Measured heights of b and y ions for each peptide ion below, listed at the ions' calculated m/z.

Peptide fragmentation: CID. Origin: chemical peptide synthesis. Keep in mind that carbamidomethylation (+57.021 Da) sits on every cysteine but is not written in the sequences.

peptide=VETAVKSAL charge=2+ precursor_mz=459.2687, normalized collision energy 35
132.102 1.0 "y_1"
203.139 1.0 "y_2"
229.118 44.0 "b_2"
290.171 2.0 "y_3"
330.166 9.0 "b_3"
345.213 4.0 "y_7²⁺"
393.721 5.0 "b_8²⁺"
401.203 9.0 "b_4"
409.735 1.0 "y_8²⁺"
418.266 14.0 "y_4"
500.271 10.0 "b_5"
517.334 18.0 "y_5"
588.372 15.0 "y_6"
628.366 3.0 "b_6"
689.419 100.0 "y_7"
715.398 3.0 "b_7"
786.436 12.0 "b_8"
818.462 3.0 "y_8"

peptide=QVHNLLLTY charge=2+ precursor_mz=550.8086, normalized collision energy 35
182.081 31.0 "y_1"
228.134 2.0 "b_2"
283.129 77.0 "y_2"
365.193 3.0 "b_3"
396.213 22.0 "y_3"
409.748 6.0 "b_7²⁺"
437.245 4.0 "y_7²⁺"
460.272 100.0 "b_8²⁺"
479.236 2.0 "b_4"
486.779 1.0 "y_8²⁺"
509.297 6.0 "y_4"
592.320 8.0 "b_5"
622.381 1.0 "y_5"
705.404 35.0 "b_6"
818.488 100.0 "b_7"
873.483 2.0 "y_7"
919.536 28.0 "b_8"

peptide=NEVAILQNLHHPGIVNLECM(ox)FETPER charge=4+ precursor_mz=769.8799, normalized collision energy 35
244.093 2.0 "b_2"
304.162 2.0 "y_2"
343.161 2.0 "b_3"
389.690 2.0 "y_6²⁺"
401.214 22.0 "y_3"
414.198 2.0 "b_4"
463.208 5.0 "y_7²⁺"
502.262 32.0 "y_4"
543.223 32.0 "y_8²⁺"
583.985 7.0 "b_16³⁺"
607.744 3.0 "y_9²⁺"
621.679 5.0 "b_17³⁺"
631.305 28.0 "y_5"
635.339 3.0 "b_11²⁺"
664.286 23.0 "y_10²⁺"
683.865 3.0 "b_12²⁺"
694.656 4.0 "y_17³⁺"
712.376 6.0 "b_13²⁺"
718.037 6.0 "b_19³⁺"
721.308 3.0 "y_11²⁺"
732.351 5.0 "y_18³⁺"
778.373 20.0 "y_6"
813.051 2.0 "y_20³⁺"
816.072 13.0 "b_21³⁺"
818.452 7.0 "b_15²⁺"
827.384 2.0 "y_13²⁺"
850.746 2.0 "y_21³⁺"
855.895 2.0 "y_14²⁺"
859.086 28.0 "b_22³⁺"
875.473 36.0 "b_16²⁺"
882.468 2.0 "b_8"
888.440 3.0 "y_22³⁺"
892.768 51.0 "b_23³⁺"
904.421 1.0 "y_15²⁺"
912.120 4.0 "y_23³⁺"
925.408 14.0 "y_7"
932.015 40.0 "b_17²⁺"
945.142 2.0 "y_24³⁺"
968.134 6.0 "b_25³⁺"
988.156 4.0 "y_25³⁺"
995.552 1.0 "b_9"
996.537 100.0 "b_18²⁺"
1041.480 3.0 "y_17²⁺"
1076.552 22.0 "b_19²⁺"
1085.439 13.0 "y_8"
1132.611 1.0 "b_10"
1150.070 33.0 "b_20²⁺"
1223.604 3.0 "b_21²⁺"
1338.649 3.0 "b_23²⁺"